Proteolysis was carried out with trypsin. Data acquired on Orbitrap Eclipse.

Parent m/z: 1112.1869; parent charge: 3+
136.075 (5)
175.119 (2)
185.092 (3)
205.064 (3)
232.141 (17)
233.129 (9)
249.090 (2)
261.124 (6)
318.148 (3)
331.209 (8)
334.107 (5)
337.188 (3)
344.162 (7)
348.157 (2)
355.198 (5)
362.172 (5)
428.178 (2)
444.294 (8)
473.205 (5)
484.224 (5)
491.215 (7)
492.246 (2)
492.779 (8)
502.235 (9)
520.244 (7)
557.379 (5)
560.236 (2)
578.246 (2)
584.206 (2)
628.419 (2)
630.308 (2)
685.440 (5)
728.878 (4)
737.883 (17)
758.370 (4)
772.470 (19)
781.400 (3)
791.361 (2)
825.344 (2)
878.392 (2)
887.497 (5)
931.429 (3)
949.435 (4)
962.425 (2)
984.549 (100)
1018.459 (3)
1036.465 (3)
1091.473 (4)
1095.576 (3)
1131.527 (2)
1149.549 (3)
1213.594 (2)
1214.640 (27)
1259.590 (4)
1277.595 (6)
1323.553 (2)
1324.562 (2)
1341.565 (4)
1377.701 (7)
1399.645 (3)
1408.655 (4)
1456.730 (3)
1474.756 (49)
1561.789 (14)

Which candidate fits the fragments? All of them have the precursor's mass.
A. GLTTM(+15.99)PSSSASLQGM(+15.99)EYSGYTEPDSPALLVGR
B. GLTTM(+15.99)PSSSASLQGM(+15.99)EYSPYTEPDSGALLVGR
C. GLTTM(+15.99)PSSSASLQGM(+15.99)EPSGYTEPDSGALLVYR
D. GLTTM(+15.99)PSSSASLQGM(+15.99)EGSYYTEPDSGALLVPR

B. b and y ion matches: 17 for A, 23 for B, 8 for C and 8 for D.

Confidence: 99%
Peak assignments: 175.119 y1 +R; 232.141 y2 +G; 331.209 y3 +V; 444.294 y4 +L; 557.379 y5 +L; 628.419 y6 +A; 685.440 y7 +G; 772.470 y8 +S; 887.497 y9 +D; 984.549 y10 +P; 492.779 y10^2; 1214.640 y12 +TE; 1377.701 y13 +Y; 1474.756 y14 +P; 737.883 y14^2; 1561.789 y15 +S; 781.400 y15^2; 520.244 b5; 791.361 b8 +PSS; 878.392 b9 +S; 949.435 b10 +A; 1036.465 b11 +S; 1149.549 b12 +L; 1095.576 y11-H2O; 728.878 y14-H2O^2; 1399.645 y27-NH3^2; 355.198 b4-H2O; 502.235 b5-H2O; 931.429 b10-H2O; 1018.459 b11-H2O; 1131.527 b12-H2O; 1259.590 b13-H2O; 185.092 internal-PS; 205.064 internal-GM(+15.99); 233.129 internal-PY-CO; 249.090 internal-TM(+15.99); 261.124 internal-PY; 334.107 internal-GM(+15.99)E; 344.162 internal-PYT-H2O; 348.157 internal-YSP; 362.172 internal-PYT; 428.178 internal-PDSGA; 491.215 internal-PYTE; 136.075 imm(Y)